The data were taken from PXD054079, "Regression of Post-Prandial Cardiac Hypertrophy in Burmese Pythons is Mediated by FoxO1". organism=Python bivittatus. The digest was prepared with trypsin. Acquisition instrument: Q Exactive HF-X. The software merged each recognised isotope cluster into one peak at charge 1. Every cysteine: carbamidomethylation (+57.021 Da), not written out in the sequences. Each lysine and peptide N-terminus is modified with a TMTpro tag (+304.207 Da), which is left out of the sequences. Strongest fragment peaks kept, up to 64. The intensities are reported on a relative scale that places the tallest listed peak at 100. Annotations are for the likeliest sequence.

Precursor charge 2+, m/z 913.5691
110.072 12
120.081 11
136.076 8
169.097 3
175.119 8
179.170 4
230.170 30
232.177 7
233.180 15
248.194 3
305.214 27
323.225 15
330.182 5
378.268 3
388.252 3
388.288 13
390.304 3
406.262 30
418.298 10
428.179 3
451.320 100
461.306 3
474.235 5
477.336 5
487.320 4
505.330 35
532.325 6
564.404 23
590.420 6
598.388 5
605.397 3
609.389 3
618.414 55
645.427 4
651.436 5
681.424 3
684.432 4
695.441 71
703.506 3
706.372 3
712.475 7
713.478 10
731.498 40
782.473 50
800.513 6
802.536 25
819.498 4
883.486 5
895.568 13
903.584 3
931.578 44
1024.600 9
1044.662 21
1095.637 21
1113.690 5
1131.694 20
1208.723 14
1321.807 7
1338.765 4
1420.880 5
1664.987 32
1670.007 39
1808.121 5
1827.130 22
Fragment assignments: imm. F 120.081 | cleaved tag 305.214 | a1 378.268 | b1 406.262 | y1 451.320 | a2 477.336 | b2-H2O 487.320 | b2 505.330 | a3 590.420 | y2 598.388 | b3 618.414 | y3 695.441 | a4 703.506 | b4 731.498 | y4 782.473 | b5 802.536 | a6 903.584 | b6 931.578 | y6 1024.600 | b7 1044.662 | y7 1095.637 | b8-H2O 1113.690 | b8 1131.694 | y8 1208.723 | y9 1321.807 | y10 1420.880
Candidate sequences: {"TVIIAEISPFK": "secure, 99%"}
Mods: only the fixed ones | Precursor error: +1.4 ppm | Explained intensity: 64% | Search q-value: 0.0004 | Source protein: Semaphorin-7A-like (LOC103052205, A0A9F2N0K0) | Location: 418-428 | Order not shown by the fragments: none